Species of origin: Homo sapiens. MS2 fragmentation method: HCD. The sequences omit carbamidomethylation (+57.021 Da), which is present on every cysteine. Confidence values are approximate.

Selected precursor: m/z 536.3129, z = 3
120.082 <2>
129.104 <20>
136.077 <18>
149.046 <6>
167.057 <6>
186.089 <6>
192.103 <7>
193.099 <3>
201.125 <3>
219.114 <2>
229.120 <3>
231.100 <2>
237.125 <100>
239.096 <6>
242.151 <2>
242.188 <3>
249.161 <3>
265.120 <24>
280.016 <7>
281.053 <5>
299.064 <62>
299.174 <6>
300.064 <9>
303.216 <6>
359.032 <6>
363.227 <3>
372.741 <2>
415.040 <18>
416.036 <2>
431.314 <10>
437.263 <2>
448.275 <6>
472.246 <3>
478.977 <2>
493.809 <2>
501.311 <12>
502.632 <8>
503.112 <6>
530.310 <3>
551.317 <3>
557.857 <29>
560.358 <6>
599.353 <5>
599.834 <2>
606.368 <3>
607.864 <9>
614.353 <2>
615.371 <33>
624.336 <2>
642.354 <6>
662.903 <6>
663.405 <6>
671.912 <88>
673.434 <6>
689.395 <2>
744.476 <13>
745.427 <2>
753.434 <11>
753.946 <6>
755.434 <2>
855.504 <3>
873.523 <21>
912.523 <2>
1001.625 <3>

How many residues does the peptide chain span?
The peptide has 13 residues.

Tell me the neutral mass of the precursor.
Taking the proton mass 1.00728 off the m/z and then multiplying by 3 gives 1605.917 Da.

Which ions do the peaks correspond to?
129.10 = y_1-H2O | 136.08 = imm Y | 201.13 = int ID-CO | 229.12 = int ID | 237.13 = a_2 | 242.19 = int LK | 265.12 = b_2 | 303.22 = y_2 | 372.74 = y_6++ | 431.31 = y_3 | 437.26 = y_7++ | 448.28 = y_11+++ | 501.31 = y_8++ | 502.63 = y_12+++ | 530.31 = prec-H2O+++ | 557.86 = y_9++ | 560.36 = y_4 | 606.37 = y_10-H2O++ | 615.37 = y_10++ | 662.90 = y_11-H2O++ | 663.41 = y_11-NH3++ | 671.91 = y_11++ | 673.43 = y_5 | 744.48 = y_6 | 753.43 = y_12++ | 855.50 = y_7-H2O | 873.52 = y_7 | 1001.63 = y_8

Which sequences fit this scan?
1) TYIDLKEALEKRK	0.99